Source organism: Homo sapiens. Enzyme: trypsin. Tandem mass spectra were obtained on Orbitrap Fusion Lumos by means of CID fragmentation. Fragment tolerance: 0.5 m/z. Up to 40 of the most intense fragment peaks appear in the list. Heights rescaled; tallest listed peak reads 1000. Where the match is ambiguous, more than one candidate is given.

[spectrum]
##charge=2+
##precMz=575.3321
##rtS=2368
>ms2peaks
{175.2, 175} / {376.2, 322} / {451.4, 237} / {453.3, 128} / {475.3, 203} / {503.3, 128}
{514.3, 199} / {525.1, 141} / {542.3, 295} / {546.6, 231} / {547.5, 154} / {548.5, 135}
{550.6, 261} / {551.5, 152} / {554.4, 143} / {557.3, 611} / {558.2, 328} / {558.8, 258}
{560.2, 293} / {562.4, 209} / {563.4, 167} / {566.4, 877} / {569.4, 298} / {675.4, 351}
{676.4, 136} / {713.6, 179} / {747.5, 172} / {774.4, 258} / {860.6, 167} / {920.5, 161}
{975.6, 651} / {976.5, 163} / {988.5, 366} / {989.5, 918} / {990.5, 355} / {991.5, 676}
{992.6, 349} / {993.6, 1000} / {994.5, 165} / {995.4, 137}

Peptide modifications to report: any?
Yes, a TMTpro tag on the N-terminus.

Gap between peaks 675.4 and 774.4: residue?
The peaks are 99.0 apart, matching valine (V) with residue mass 99.1.

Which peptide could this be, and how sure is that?
(+304.21)-AVSLGQDR (secure, 98%)

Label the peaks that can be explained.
{"y1": 175.2, "b1": 376.2, "y4 or b2": 475.3, "b3": 562.4, "prec-18^2": 566.4, "y6": 675.4, "y6 iso1": 676.4, "y7": 774.4, "b6": 860.6, "b7": 975.6, "b7 iso1": 976.5}

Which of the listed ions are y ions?
y1, y6 and y7.

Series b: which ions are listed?
b1, b3, b6 and b7.

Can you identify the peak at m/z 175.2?
Ion: y1. m/z: 175.2. Corresponds to the last residue (R), charge 1+.

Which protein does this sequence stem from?
Bromodomain adjacent to zinc finger domain protein 2A (BAZ2A, Q9UIF9), residues 1113 to 1120.